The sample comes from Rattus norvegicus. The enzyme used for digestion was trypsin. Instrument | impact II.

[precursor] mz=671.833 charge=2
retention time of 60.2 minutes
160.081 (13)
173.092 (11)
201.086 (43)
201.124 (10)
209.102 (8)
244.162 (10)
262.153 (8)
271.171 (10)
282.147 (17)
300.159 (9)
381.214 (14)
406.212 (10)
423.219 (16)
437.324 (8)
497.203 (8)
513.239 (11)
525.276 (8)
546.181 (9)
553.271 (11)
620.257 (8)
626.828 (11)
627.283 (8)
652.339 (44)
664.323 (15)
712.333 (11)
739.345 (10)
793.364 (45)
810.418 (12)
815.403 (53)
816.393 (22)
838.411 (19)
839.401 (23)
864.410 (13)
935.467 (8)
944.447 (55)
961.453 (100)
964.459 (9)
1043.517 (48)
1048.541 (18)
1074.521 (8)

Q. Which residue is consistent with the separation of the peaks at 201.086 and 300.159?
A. A difference of 99.073 is observed; it matches valine (V), residue mass 99.068.

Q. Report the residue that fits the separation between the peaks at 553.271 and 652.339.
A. Gap of 99.068 observed, consistent with residue mass 99.068 for valine (V).

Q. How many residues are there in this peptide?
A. It has 12 residues.

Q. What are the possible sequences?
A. EAVVEYVFSGSR
Confidence: 0.99

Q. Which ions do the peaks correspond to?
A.
262.153: y2+
406.212: y4+
553.271: y5+
652.339: y6+
815.403: y7+
944.447: y8+
1043.517: y9+
201.086: b2+
300.159: b3+
282.147: b3-H2O+
381.214: b4-H2O+
173.092: a2+

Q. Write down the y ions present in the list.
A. y2, y4, y5, y6, y7, y8 and y9.